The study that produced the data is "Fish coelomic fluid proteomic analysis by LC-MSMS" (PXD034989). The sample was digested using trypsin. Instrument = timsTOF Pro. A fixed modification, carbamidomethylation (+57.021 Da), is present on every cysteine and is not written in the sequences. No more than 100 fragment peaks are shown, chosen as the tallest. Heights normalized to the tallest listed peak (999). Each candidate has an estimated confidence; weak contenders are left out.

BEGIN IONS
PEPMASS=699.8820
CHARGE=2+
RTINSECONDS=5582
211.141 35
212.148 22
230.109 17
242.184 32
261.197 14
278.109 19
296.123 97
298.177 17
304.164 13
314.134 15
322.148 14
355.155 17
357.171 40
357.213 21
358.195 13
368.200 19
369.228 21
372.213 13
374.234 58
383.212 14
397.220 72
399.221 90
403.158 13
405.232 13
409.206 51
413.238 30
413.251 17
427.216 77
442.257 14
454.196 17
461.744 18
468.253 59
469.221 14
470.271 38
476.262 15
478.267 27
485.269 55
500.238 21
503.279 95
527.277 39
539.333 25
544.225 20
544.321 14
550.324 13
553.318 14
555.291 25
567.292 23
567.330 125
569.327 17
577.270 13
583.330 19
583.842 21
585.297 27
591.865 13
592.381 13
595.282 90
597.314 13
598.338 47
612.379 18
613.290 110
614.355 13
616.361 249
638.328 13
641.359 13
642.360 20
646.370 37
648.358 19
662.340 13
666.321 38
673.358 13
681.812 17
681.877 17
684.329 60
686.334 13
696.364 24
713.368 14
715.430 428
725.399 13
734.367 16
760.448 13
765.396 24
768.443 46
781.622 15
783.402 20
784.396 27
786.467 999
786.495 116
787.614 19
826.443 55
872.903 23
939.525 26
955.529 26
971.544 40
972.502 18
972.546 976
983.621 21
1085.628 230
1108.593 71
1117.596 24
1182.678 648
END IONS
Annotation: 374.234 y3+, 503.279 y4+, 616.361 y5+, 715.430 y6+, 786.467 y7+, 972.546 y8+, 1085.628 y9+, 1182.678 y10+, 314.134 b3+, 427.216 b4+, 613.290 b5+, 684.329 b6+, 783.402 b7+, 242.184 y2-H2O+, 357.213 y3-NH3+, 485.269 y4-H2O+, 478.267 y8-NH3++, 583.330 y10-NH3++, 296.123 b3-H2O+, 409.206 b4-H2O+, 595.282 b5-H2O+, 666.321 b6-H2O+, 765.396 b7-H2O+, 399.221 a4+, 585.297 a5+, 211.141 PL internal, 298.177 SPL internal, 397.220 PLW internal, 413.238 AVIE internal, 470.271 LWAV internal
Sequence: ESPLWAVIENLK (prob. 99%)
Elemental formula: C65H103N15O19 | Theoretical neutral mass: 1397.7555 Da | Precursor error: -4.3 ppm | Explained intensity: 74% | Bond coverage: 8 of 11 | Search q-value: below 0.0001 | Source protein: Vitellogenin 3, phosvitinless (vtg3, A0A8D0AVN1)